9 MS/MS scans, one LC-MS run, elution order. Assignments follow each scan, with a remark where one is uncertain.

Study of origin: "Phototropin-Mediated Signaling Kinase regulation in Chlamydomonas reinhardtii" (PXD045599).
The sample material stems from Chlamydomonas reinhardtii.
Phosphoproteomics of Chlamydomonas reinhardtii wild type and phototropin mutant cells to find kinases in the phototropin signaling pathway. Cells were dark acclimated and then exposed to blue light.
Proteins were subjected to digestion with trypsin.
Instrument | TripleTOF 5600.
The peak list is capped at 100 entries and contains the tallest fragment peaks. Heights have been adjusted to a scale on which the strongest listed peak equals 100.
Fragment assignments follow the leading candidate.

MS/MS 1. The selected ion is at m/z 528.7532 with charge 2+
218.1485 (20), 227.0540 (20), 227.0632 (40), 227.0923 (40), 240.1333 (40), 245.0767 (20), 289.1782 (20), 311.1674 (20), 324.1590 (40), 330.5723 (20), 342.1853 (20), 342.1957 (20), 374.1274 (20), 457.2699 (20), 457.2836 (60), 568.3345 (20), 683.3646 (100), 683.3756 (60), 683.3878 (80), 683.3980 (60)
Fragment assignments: y5+ (457.2836) | y7+ (683.3756) | b2-H2O+ (227.0632) | int(PAA) (240.1333) | y2+ (218.1485) | b2+ (245.0767) | y7++ (342.1853)
Candidates: {"EDEPEPAAAK": "90%"}

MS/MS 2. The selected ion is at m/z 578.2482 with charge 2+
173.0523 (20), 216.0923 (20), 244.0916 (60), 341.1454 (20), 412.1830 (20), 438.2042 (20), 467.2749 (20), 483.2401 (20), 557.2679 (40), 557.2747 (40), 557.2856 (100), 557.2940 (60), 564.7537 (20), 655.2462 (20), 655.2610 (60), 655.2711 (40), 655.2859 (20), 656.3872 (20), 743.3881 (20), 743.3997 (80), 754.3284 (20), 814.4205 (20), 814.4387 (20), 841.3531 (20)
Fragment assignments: b3+ (244.0916) | y7+ (655.2610) | y7-H3PO4+ (557.2747) | b2+ (173.0523) | y9-H2O++ (412.1830) | y9-H3PO4+ (743.3881) | y8+ (754.3284) | y10-H3PO4+ (814.4205) | y9+ (841.3531)
Candidates: {"DGAASVGGS[Phospho]AGAR": "90%"}

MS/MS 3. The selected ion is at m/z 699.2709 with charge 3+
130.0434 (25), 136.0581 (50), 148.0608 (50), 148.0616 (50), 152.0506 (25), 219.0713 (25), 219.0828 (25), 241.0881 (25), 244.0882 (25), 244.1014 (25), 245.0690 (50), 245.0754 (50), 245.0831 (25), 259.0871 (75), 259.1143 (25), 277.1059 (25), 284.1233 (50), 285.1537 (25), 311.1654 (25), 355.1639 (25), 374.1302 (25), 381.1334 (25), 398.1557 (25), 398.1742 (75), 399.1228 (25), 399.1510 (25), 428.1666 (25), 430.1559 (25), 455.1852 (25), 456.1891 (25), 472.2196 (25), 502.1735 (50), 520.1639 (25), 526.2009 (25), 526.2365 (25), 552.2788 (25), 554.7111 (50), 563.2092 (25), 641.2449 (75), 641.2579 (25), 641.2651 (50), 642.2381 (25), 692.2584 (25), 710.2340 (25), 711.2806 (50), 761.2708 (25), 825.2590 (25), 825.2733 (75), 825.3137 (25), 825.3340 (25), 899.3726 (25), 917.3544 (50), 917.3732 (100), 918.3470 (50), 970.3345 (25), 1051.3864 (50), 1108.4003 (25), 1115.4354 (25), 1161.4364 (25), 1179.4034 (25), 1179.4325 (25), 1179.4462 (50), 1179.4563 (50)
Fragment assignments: b8+ (825.2733) | y1+ (148.0608) | y5-H2O+ (502.1735) | y10+ (917.3544) | b10+ (1051.3864) | b2+ (219.0828) | y2+ (277.1059) | b6+ (563.2092) | b11+ (1108.4003) | b12-CH4SO+ (1115.4354) | b12-H2O+ (1161.4364) | b12+ (1179.4325)
Candidates: {"M[Oxidation]ASEGAM[Oxidation]DPEGAPGGGEGADEE": "90%"}

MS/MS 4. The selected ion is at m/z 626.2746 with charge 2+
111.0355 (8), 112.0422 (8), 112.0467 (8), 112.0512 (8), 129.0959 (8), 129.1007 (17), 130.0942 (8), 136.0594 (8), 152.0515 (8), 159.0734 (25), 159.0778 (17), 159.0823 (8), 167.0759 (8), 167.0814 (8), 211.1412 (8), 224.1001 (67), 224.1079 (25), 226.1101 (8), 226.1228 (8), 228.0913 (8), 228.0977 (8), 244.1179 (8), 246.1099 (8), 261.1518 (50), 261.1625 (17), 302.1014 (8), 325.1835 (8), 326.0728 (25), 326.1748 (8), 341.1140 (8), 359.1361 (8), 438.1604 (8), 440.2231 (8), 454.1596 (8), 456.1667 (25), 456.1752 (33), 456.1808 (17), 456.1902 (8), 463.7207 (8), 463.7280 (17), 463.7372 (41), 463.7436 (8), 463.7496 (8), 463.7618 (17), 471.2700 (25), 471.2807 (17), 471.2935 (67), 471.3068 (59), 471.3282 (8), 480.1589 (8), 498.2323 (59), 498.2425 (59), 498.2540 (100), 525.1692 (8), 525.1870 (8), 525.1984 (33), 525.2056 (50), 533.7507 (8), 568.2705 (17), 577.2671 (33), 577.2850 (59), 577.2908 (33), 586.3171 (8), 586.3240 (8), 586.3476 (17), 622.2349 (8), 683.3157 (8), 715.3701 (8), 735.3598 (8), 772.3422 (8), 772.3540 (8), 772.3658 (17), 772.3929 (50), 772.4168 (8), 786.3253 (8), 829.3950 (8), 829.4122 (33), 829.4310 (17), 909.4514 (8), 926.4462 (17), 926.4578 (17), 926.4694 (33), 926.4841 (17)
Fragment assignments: y4+ (471.2935) | y10-H3PO4++ (498.2425) | parent-H3PO4++ (577.2850) | y2+ (261.1518) | y7+ (772.3929) | int(PGGED) (456.1752) | y8+ (829.4122) | b3+ (326.0728) | y1-H2O+ (129.1007) | b2+ (159.0778) | y9++ (463.7280) | y9+ (926.4578) | b3-H3PO4+ (228.0977) | int(GED) (302.1014) | y5+ (586.3171) | y6+ (715.3701)
Candidates: {"SAS[Phospho]PGGEDPLNK": "98%"}

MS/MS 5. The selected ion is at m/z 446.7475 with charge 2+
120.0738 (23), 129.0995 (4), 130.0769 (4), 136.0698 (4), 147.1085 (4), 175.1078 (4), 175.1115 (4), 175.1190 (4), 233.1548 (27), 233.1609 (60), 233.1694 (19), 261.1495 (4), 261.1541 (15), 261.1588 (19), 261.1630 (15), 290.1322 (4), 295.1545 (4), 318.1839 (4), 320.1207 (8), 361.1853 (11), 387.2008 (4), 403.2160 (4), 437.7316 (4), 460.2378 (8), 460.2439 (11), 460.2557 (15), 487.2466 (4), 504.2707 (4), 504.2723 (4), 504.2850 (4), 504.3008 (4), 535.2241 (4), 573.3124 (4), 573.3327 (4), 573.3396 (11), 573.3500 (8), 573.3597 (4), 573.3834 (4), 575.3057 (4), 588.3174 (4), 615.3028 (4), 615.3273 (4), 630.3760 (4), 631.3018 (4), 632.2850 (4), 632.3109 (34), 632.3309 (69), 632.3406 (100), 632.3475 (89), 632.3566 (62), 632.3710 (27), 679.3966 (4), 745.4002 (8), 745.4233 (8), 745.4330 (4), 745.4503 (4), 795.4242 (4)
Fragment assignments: y6+ (632.3406) | a2+ (233.1609) | b2+ (261.1588) | y7+ (745.4233) | y1+ (175.1190) | b3+ (318.1839) | y4-NH3+ (487.2466) | y4+ (504.2723) | y5+ (575.3057) | y6-NH3+ (615.3028)
Candidates: {"FLGATLDR": "95%"}

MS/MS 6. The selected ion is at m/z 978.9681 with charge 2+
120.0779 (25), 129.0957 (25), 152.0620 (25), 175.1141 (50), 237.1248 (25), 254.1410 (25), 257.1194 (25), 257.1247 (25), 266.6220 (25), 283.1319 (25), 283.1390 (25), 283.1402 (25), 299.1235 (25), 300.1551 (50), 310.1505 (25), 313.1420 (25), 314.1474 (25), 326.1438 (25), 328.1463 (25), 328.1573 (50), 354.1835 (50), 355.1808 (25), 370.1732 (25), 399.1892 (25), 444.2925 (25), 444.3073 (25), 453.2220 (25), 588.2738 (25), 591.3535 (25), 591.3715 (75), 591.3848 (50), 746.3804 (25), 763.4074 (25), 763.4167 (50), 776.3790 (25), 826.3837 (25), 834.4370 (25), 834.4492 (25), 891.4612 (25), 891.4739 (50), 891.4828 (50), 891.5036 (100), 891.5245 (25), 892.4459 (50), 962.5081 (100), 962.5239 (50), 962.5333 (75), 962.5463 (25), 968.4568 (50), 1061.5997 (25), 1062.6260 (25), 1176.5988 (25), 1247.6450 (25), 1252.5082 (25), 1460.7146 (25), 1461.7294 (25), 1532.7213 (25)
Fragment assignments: y10+ (962.5081) | b5+ (328.1573) | y9+ (891.4739) | b13-H3PO4+ (968.4568) | F immonium (120.0779) | b4+ (257.1247) | b5-H2O+ (310.1505) | y4+ (444.2925) | y5+ (591.3535) | y7-NH3+ (746.3804) | y7+ (763.4074) | y8+ (834.4492) | y12+ (1176.5988) | y13+ (1247.6450) | y16-H3PO4+ (1460.7146) | y16-H3PO4+ M+1 (1461.7294)
Candidates: {"AAGGAAGSS[Phospho]ADVAGAGDFGLVR": "45%", "AAGGAAGS[Phospho]SADVAGAGDFGLVR": "45%"}
The peaks do not settle the modification site.

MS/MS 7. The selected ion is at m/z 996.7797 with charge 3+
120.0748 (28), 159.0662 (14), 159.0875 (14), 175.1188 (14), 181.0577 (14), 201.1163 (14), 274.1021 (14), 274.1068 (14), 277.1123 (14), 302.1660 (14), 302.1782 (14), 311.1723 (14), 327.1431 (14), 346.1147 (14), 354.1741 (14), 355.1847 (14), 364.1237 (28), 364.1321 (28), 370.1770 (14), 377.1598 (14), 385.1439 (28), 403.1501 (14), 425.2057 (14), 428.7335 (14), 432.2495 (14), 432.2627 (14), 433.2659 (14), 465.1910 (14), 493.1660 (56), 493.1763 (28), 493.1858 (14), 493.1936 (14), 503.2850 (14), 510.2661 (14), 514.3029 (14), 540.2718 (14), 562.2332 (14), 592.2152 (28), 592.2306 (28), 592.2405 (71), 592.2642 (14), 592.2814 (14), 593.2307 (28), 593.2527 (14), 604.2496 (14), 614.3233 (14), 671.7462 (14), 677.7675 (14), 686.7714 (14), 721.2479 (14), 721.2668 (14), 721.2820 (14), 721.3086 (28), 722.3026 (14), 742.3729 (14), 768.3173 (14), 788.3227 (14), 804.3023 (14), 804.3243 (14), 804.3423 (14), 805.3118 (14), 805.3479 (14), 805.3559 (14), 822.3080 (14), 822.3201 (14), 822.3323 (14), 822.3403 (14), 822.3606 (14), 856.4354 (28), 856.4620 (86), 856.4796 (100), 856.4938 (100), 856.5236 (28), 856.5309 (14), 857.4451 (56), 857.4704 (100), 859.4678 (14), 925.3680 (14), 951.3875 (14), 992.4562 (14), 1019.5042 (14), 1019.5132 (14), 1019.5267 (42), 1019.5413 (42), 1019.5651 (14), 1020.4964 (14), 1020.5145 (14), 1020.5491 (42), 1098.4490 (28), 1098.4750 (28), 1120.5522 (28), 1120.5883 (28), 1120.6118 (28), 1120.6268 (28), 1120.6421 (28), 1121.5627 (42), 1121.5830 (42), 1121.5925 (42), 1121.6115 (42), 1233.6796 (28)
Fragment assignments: y8+ (856.4620) | b5-H3PO4+ (592.2405) | b4-H3PO4+ (493.1660) | y9+ (1019.5267) | b3-H3PO4+ (364.1237) | b10-H3PO4++ (593.2307) | b9-H3PO4+ (1098.4490) | y10+ (1120.5883) | y11+ (1233.6796) | y1+ (175.1188) | int(SAD) (274.1021) | int(PQQ) (354.1741) | y8++ (428.7335) | y4+ (432.2627) | y5+ (503.2850) | y9++ (510.2661) | y6-NH3+ (614.3233) | b6-H3PO4+ (721.2820) | y7-NH3+ (742.3729) | b7-H3PO4+ (822.3323)
Candidates: {"[Acetyl]-S[Phospho]DHEVETFESADAGASLTYPQQAGTVR": "99%"}

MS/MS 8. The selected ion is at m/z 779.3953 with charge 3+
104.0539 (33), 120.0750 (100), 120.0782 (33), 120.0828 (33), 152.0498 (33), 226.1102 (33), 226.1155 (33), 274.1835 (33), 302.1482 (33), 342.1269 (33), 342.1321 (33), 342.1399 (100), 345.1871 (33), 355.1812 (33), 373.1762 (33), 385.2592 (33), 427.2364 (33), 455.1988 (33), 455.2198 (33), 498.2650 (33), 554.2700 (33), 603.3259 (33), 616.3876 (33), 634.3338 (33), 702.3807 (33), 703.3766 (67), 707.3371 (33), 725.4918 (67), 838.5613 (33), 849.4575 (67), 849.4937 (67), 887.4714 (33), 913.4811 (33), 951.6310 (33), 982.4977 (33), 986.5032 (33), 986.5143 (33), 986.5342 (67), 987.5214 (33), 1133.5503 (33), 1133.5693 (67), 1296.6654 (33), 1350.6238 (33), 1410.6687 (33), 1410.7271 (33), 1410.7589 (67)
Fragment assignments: y7+ (849.4575) | y9+ (1133.5693) | F immonium (120.0828) | int(PGA) (226.1155) | y2+ (274.1835) | b3+ (302.1482) | int(PED) (342.1269) | b4-H2O+ (355.1812) | y6+ (702.3807) | y16++ (982.4977) | y8+ (986.5032) | b12+ (1350.6238) | y11+ (1410.6687)
Candidates: {"FPGAPEDLVNYFHFVAEEVR": "90%"}

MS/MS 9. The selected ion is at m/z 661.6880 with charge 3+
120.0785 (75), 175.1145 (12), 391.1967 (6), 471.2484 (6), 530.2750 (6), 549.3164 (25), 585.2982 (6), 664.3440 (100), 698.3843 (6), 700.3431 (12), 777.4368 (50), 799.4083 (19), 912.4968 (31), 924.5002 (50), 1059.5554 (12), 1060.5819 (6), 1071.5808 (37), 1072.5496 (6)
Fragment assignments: y5+ (664.3440) | F immonium (120.0785) | y6+ (777.4368) | y7+ (924.5002) | y8+ (1071.5808) | b8+ (912.4968) | y4+ (549.3164) | b7+ (799.4083) | b6+ (700.3431) | b9+ (1059.5554) | b7-H2O++ (391.1967) | b9++ (530.2750) | b5+ (585.2982)
Candidates: {"DVNKQDVLFFIDNIFR": "90%"}